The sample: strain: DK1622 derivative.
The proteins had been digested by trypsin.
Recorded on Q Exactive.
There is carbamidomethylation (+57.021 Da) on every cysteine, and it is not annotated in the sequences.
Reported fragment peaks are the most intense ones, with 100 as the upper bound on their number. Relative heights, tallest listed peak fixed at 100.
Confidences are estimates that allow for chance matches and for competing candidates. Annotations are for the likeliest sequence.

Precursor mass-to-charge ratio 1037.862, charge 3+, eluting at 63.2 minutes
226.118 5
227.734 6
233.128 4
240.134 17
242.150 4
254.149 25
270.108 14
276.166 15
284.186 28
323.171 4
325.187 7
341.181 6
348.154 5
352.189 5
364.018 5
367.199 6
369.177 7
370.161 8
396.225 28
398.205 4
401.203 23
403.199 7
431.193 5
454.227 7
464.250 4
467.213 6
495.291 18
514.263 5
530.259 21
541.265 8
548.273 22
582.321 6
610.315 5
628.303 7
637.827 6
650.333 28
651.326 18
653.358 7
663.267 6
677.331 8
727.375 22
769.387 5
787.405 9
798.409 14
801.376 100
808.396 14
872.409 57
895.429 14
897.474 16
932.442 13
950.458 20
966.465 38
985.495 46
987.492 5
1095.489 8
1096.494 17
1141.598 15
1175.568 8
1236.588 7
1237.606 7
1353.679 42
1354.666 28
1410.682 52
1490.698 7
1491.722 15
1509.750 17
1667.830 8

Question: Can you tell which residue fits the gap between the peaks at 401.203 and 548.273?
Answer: For a gap of 147.070, the match is phenylalanine (F), with residue mass 147.068.

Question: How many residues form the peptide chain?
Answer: The peptide has 32 residues.

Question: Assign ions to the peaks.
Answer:
mz,ion
367.199,y(3)
454.227,y(4)
541.265,y(5)
801.376,y(7)
872.409,y(8)
985.495,y(9)
1141.598,y(11)
1353.679,y(13)
677.331,y(13)^2
1410.682,y(14)
1509.750,y(15)
1667.830,y(17)
401.203,b(4)
548.273,b(5)
787.405,b(8)
950.458,b(9)
1175.568,b(12)
1491.722,y(15)-H2O
254.149,b(3)-H2O
530.259,b(5)-H2O
769.387,b(8)-H2O
932.442,b(9)-H2O
226.118,PGA internal
240.134,PAA internal
242.150,AVA internal
270.108,GPD internal
325.187,PGAV internal
348.154,PYS internal
369.177,VGPD internal
396.225,PGAVA internal
403.199,PAAY internal
495.291,PGAVAV internal

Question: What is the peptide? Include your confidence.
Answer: ATVEFPAAYPGAVAVSAVGPDGVLAPYSSYGK
ID confidence: 99%

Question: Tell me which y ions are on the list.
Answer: y3, y4, y5, y7, y8, y9, y11, y13, y14, y15 and y17.

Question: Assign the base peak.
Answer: The identity of the m/z 801.376 peak is y(7): the last 7 residues (PYSSYGK), charge 1+.

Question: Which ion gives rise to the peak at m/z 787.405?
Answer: That's b(8) at m/z 787.405, in other words the first 8 residues (ATVEFPAA), charge 1+.

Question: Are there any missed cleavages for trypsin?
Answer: No, none.